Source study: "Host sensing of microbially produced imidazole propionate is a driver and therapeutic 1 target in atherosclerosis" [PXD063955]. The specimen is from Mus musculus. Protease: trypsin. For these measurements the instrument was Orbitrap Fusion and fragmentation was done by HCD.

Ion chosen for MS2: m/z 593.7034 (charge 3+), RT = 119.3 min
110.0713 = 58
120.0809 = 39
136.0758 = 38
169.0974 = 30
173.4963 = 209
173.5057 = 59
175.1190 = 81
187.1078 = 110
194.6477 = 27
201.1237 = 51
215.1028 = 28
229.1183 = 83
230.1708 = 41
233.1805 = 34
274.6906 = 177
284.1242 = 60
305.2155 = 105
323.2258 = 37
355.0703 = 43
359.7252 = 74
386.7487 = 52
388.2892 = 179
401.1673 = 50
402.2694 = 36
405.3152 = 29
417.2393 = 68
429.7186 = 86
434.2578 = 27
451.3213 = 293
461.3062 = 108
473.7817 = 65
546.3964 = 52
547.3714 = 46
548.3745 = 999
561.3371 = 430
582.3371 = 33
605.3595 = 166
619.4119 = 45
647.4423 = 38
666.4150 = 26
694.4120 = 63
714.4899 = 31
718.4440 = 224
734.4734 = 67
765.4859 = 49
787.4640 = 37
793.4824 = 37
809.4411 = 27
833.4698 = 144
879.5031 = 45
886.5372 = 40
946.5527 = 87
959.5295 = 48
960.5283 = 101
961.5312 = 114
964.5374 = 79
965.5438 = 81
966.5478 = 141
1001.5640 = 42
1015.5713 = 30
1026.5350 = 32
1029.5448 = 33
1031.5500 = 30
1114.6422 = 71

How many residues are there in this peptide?
11 residues.

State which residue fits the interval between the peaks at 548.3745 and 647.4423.
They sit 99.0678 apart, and that matches valine (V) (residue mass 99.0684).

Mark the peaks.
- y2(2+), 274.6906
- intact tag, 305.2155
- b4(2+), 359.7252
- internal GDID, 401.1673
- y1, 451.3213
- b6(2+), 473.7817
- b2, 546.3964
- y2, 548.3745
- internal K[TMTpro]GD, 605.3595
- y3, 647.4423
- b4, 718.4440
- y4, 734.4734
- b6, 946.5527
- b8-18, 1114.6422

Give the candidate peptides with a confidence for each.
1. IK[TMTpro]GDIDVSVPK[TMTpro]: 95%